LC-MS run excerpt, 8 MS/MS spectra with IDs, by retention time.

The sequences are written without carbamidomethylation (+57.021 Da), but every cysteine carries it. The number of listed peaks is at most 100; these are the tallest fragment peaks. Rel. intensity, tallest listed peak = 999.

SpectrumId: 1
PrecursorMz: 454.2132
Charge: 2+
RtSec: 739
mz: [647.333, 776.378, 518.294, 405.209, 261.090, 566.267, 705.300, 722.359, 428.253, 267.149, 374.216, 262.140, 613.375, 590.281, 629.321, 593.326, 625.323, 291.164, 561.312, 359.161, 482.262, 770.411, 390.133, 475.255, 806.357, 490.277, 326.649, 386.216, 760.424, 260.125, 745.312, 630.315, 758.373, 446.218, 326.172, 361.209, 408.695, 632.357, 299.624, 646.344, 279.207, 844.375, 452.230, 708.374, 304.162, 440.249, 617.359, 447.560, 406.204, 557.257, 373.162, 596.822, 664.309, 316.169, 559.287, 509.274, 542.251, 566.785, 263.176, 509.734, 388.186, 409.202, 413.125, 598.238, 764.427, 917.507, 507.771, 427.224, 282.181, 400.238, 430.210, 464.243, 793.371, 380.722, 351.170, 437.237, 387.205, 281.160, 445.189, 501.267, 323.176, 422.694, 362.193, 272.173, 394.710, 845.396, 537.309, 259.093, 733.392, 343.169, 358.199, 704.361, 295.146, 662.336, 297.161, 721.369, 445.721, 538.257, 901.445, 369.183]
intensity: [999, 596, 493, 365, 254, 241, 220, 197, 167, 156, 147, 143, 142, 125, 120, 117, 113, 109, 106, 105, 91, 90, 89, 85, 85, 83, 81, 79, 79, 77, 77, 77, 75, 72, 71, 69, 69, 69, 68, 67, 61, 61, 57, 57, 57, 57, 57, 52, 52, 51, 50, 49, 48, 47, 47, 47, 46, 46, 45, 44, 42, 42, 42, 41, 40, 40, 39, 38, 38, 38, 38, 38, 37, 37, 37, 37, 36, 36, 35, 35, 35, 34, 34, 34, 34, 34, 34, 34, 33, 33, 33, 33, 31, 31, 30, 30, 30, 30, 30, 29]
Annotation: 304.16 = y2 +ER, 405.21 = y3 +T, 518.29 = y4 +L, 647.33 = y5 +E, 776.38 = y6 +E, 261.09 = b2 +ME, 390.13 = b3 +E, 388.19 = y3-17, 501.27 = y4-17, 629.32 = y5-18, 630.32 = y5-17, 758.37 = y6-18
ID: MEELTER, probability 99%
Apparently also in the isolation window: GKHCDFVINSGK [z=3] - 291.16 = y3, 598.24 = b5, 617.36 = y6, 745.31 = b6, 764.43 = y7, 844.38 = b7

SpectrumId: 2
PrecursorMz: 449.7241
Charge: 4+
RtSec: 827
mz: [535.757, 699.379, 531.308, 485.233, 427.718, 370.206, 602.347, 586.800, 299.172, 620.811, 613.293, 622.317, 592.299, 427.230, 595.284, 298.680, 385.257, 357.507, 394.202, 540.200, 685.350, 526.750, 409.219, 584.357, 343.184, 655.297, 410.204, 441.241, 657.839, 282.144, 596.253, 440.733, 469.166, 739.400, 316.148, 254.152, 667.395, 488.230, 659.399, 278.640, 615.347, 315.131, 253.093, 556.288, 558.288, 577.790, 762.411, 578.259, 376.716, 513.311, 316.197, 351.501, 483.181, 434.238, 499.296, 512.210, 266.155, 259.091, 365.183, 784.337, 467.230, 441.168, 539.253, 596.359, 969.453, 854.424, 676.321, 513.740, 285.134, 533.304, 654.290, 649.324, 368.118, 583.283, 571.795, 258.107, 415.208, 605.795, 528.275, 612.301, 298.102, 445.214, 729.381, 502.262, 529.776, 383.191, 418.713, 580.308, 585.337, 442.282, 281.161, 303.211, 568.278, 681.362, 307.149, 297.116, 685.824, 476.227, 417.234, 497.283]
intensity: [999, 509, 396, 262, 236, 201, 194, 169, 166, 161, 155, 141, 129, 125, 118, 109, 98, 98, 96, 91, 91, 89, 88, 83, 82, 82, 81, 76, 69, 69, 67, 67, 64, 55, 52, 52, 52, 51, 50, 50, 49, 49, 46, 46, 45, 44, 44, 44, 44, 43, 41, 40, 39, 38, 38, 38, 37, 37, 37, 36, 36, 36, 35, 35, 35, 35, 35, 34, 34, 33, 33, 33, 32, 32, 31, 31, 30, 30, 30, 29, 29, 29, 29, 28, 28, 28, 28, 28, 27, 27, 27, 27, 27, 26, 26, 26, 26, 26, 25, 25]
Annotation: 303.21 = y2 +KR, 531.31 = y4 +PM, 266.16 = y4^2, 602.35 = y5 +A, 739.40 = y6 +H, 370.21 = y6^2, 854.42 = y7 +D, 427.72 = y7^2, 969.45 = y8 +D, 485.23 = y8^2, 535.76 = y9^2 +T, 357.51 = y9^3, 592.30 = y10^2 +I, 620.81 = y11^2 +G, 299.17 = b3 +QGL, 427.23 = b4 +Q, 613.29 = b6 +EG, 418.71 = y7-18^2, 476.23 = y8-18^2, 526.75 = y9-18^2, 612.30 = y11-17^2, 676.32 = y12-18^2, 281.16 = b3-18, 282.14 = b3-17, 409.22 = b4-18, 410.20 = b4-17, 539.25 = b5-17, 595.28 = b6-18, 253.09 = internal-DH, 258.11 = internal-QE, 315.13 = internal-QEG, 368.12 = internal-DDH, 469.17 = internal-TDDH
ID: QGLQEGITDDHAPMKR, probability 99%

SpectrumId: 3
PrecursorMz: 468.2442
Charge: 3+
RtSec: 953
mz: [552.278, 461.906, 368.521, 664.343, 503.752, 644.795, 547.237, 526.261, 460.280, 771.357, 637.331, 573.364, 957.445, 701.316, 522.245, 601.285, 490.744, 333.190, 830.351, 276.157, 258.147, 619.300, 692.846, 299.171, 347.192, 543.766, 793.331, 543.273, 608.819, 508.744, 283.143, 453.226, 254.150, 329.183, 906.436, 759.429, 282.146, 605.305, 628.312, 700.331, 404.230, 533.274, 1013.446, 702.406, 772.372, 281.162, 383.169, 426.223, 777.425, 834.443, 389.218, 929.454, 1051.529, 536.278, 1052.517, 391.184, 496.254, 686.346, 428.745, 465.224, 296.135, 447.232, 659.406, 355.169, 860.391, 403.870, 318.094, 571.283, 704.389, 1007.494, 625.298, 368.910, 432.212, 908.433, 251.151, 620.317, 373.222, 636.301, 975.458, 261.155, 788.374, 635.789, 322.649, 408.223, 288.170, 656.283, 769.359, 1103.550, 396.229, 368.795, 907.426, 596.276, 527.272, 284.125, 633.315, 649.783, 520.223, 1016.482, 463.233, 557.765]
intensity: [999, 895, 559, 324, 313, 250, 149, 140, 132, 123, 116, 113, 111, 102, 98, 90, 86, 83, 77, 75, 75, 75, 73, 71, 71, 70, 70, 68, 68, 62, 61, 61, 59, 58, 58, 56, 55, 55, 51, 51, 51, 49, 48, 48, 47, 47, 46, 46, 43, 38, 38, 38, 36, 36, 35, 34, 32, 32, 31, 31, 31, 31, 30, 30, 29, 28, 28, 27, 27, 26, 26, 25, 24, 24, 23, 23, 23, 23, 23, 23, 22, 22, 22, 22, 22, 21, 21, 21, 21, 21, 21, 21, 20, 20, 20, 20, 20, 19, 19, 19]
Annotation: 347.19 = y3 +EAK, 460.28 = y4 +I, 573.36 = y5 +L, 702.41 = y6 +E, 759.43 = y7 +G, 428.75 = y8^2 +P, 543.77 = y10^2 +DD, 432.21 = b4, 547.24 = b5 +D, 322.65 = b6^2 +P, 701.32 = b7 +G, 830.35 = b8 +E, 329.18 = y3-18, 299.17 = b3-18
ID: TKSDDPGELIEAK, probability 90%
Apparently also in the isolation window: QGLPTTRDEAWK [z=3] - 396.23 = b4, 404.23 = y3, 533.27 = y4, 1103.55 = y9

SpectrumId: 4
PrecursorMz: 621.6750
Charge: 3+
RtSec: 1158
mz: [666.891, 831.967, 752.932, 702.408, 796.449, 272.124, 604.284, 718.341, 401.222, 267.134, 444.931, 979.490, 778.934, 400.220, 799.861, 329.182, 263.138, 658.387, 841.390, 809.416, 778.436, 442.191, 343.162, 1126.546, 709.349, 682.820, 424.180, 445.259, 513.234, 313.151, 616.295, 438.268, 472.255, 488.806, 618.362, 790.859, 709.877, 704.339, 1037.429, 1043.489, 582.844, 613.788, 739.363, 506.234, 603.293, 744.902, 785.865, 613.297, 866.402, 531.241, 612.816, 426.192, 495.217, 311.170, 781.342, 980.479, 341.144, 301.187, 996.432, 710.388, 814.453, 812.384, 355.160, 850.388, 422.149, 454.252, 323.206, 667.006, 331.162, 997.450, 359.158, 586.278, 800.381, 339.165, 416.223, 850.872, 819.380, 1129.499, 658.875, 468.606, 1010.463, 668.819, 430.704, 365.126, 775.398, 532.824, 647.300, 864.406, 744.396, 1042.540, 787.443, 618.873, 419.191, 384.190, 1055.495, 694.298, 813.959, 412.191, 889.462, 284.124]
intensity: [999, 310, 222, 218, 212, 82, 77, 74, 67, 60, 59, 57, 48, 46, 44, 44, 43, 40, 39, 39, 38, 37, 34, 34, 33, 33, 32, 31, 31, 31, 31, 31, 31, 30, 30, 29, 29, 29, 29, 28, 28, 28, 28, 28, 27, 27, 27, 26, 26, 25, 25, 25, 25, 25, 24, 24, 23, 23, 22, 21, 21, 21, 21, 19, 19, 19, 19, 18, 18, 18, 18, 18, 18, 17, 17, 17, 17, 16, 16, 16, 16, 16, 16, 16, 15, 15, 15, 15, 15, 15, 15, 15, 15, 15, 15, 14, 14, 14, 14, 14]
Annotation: 488.81 = y9^2, 582.84 = y11^2 +TS, 618.36 = y12^2 +A, 666.89 = y13^2 +P, 702.41 = y14^2 +A, 752.93 = y15^2 +T, 796.45 = y16^2 +S, 831.97 = y17^2 +A, 272.12 = b3 +AEA, 359.16 = b4 +S, 531.24 = b6 +TA, 800.38 = b9 +PAT, 787.44 = y16-18^2, 341.14 = b4-18, 442.19 = b5-18, 513.23 = b6-18, 331.16 = a4, 343.16 = internal-TSGP
ID: AEASTAPATSGPLPLRPAR, probability 99%

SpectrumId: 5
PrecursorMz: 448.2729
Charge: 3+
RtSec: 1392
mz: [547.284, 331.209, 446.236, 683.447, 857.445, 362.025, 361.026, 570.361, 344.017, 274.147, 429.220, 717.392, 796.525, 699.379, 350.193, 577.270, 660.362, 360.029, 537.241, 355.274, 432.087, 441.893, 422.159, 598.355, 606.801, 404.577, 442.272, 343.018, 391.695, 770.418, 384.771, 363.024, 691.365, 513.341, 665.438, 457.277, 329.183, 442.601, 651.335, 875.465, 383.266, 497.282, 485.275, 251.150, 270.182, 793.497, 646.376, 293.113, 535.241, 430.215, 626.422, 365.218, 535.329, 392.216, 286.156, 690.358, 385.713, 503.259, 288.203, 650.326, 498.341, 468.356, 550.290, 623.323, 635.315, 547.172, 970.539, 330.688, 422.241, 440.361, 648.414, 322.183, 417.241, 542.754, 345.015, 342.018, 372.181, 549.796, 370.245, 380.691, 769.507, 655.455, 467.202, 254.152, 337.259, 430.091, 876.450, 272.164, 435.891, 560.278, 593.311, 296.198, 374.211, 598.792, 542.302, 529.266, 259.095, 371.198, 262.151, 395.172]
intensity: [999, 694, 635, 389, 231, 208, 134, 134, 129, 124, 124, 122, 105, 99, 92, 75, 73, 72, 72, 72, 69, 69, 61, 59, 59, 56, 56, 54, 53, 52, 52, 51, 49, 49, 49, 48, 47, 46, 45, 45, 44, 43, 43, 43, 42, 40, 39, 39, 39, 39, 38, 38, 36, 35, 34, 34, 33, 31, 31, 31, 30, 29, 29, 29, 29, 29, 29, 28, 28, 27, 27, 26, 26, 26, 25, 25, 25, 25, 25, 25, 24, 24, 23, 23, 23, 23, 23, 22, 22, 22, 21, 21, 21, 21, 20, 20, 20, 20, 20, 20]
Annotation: 331.21 = y3 +VGR, 446.24 = y4 +D, 547.28 = y5 +T, 274.15 = y5^2, 660.36 = y6 +L, 330.69 = y6^2, 717.39 = y7 +G, 875.47 = y9 +SA, 355.27 = b3 +LKI, 468.36 = b4 +I, 626.42 = b6 +SA, 683.45 = b7 +G, 796.53 = b8 +L, 529.27 = y5-18, 699.38 = y7-18, 350.19 = y7-18^2, 770.42 = y8-18, 385.71 = y8-18^2, 857.45 = y9-18, 429.22 = y9-18^2, 970.54 = y10-18, 542.30 = y11-18^2, 337.26 = b3-18, 665.44 = b7-18, 440.36 = a4, 655.46 = a7, 442.27 = precursor-18^3, 442.60 = precursor-17^3, 329.18 = internal-ISAG
ID: LKIISAGLTDVGR, probability 99%
Apparently also in the isolation window: HAGEAALLEWSR [z=3] - 262.15 = y2, 537.24 = b6, 577.27 = y4, 650.33 = b7, 690.36 = y5

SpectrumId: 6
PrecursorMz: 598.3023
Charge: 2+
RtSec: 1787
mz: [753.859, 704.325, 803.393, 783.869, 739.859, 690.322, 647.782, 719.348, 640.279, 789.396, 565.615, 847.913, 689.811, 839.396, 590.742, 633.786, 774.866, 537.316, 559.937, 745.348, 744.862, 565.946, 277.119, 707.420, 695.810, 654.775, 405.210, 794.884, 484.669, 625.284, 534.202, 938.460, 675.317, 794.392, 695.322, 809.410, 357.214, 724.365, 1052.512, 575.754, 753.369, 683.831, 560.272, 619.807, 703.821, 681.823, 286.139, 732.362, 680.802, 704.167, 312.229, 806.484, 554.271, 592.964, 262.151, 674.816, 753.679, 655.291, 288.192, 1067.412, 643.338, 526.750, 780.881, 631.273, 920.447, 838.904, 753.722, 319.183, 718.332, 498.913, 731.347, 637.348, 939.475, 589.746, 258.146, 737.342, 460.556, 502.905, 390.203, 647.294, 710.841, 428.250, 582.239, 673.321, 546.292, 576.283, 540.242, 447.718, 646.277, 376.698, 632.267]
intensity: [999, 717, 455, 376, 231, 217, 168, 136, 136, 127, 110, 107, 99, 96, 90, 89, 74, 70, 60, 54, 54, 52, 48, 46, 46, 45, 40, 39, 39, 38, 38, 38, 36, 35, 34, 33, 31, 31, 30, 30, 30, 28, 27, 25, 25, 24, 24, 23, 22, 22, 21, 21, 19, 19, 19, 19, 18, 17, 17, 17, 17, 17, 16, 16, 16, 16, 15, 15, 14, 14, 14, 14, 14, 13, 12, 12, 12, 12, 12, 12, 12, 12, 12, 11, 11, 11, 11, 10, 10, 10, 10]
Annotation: 262.15 = y2 +SR, 724.37 = y6, 839.40 = y7 +D, 938.46 = y8 +V, 258.15 = b3 +GSL, 357.21 = b4 +V, 920.45 = y8-18
ID: GSLVDSFLDSR, probability 90%
Apparently also in the isolation window: FELVGIPPAPR [z=2] - 277.12 = b2, 390.20 = b3, 537.32 = y5, 546.29 = b5, 707.42 = y7

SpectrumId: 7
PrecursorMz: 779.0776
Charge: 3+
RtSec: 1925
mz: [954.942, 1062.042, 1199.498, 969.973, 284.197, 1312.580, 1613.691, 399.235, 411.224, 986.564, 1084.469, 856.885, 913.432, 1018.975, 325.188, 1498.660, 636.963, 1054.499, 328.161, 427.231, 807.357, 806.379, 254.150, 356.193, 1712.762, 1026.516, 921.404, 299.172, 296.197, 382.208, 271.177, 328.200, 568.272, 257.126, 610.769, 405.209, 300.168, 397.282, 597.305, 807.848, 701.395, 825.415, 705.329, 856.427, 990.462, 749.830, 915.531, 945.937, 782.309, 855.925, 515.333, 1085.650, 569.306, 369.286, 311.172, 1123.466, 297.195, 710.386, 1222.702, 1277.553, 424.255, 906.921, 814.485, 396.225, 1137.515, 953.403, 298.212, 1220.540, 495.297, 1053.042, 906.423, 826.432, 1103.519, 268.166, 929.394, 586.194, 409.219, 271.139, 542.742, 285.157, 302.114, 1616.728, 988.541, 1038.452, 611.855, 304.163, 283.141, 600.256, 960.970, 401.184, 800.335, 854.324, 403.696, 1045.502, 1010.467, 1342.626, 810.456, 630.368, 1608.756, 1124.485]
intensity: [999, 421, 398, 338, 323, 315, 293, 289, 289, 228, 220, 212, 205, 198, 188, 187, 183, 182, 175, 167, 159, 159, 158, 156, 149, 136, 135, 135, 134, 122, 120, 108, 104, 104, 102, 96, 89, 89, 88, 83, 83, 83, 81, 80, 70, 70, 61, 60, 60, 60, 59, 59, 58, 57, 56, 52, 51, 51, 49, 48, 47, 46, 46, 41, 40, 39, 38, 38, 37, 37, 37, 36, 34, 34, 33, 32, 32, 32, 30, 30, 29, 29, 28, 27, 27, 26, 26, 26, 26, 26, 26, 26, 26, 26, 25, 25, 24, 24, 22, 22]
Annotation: 515.33 = y4, 630.37 = y5 +D, 701.40 = y6 +A, 814.49 = y7 +L, 915.53 = y8 +T, 986.56 = y9 +A, 1085.65 = y10 +V, 1222.70 = y11 +H, 611.86 = y11^2, 855.93 = y15^2, 913.43 = y16^2 +D, 969.97 = y17^2 +I, 1026.52 = y18^2 +I, 1062.04 = y19^2 +A, 284.20 = b3 +VIA, 397.28 = b4 +I, 271.18 = y2-17, 399.24 = y7-17^2, 960.97 = y17-18^2, 1053.04 = y19-18^2, 369.29 = a4, 298.21 = internal-IAI, 409.22 = internal-HVAT, 856.43 = y15^2 iso1
ID: VIAIIDEDDEHVATLADQVIR, probability 99%
Apparently also in the isolation window: AGVAGAPVVDWLDYDTHYTER [z=3] - 299.17 = b4, 304.16 = y2, 356.19 = b5, 405.21 = y3, 427.23 = b6, 568.27 = y4, 806.38 = y6, 1084.47 = y8, 1199.50 = y9, 1312.58 = y10, 1498.66 = y11, 1613.69 = y12, 1712.76 = y13

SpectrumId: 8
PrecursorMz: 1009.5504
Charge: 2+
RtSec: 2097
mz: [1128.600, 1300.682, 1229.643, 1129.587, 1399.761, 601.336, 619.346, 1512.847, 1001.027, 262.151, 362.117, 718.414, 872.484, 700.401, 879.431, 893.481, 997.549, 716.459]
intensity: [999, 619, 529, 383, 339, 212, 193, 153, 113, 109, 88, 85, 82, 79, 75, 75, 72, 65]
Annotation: 262.15 = y2 +SR, 1128.60 = y11, 1229.64 = y12 +T, 1300.68 = y13 +A, 1399.76 = y14 +V, 1512.85 = y15 +L, 619.35 = b6, 718.41 = b7 +V, 601.34 = b6-18, 700.40 = b7-18, 872.48 = b9-18, 1001.03 = precursor-17^2
ID: AGTLYLVATPIGNLGDVTSR, probability 90%

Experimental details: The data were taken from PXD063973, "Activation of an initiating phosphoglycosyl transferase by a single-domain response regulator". The sample was prepared from Myxococcus xanthus DK 1622. Sample details: strain: DK1622 background; material: cells. Proteins were cut into peptides with trypsin. The spectra come from Orbitrap Exploris 480, and fragmentation was by HCD.